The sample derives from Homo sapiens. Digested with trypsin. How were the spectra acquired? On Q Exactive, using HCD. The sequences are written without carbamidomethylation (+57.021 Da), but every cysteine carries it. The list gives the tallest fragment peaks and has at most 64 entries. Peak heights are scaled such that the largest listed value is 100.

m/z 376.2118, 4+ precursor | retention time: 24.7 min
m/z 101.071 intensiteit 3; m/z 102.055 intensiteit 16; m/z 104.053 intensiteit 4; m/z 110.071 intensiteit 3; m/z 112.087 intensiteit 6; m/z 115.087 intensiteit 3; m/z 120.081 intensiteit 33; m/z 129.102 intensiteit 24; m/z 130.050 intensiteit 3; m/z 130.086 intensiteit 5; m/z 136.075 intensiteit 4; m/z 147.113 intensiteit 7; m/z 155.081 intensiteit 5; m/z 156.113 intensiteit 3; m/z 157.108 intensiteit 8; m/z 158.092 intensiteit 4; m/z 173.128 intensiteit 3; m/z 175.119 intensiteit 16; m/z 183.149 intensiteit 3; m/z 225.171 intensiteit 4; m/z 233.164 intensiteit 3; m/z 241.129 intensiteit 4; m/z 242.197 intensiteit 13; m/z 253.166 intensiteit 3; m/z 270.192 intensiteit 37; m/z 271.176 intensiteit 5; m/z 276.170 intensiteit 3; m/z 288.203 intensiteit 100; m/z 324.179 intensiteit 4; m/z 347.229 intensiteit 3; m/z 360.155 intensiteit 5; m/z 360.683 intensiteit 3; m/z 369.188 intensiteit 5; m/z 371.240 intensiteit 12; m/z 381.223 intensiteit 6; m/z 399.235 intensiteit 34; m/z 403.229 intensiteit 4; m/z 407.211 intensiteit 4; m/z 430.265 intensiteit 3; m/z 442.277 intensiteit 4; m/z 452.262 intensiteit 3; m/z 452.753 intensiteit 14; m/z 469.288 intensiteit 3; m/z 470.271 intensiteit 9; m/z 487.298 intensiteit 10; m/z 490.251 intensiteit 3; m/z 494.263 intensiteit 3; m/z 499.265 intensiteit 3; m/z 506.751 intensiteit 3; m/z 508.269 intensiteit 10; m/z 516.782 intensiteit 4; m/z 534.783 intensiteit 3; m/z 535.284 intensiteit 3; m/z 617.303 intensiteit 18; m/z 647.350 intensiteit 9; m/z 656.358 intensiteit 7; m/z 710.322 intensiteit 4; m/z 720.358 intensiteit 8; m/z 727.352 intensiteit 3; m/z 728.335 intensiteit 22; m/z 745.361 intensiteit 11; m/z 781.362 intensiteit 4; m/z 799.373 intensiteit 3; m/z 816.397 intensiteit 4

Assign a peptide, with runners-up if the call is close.
RLEAQTRPFDIR (confidence 99%)

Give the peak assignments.
175.119 (y1), 288.203 (y2), 403.229 (y3), 647.350 (y5), 324.179 (y5 2+), 452.753 (y7 2+), 516.782 (y8 2+), 270.192 (b2), 399.235 (b3), 470.271 (b4), 157.108 (y1-H2O), 158.092 (y1-NH3), 271.176 (y2-NH3), 508.269 (y8-NH3 2+), 253.166 (b2-NH3), 381.223 (b3-H2O), 452.262 (b4-H2O), 242.197 (a2), 371.240 (a3), 442.277 (a4), 360.155 (PFD internal), 101.071 (immonium Q), 102.055 (immonium E), 112.087 (immonium R-NH3), 120.081 (immonium F)

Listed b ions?
b2, b3 and b4.

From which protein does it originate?
Myosin-6 (MYH6, P13533), residues 23 to 34.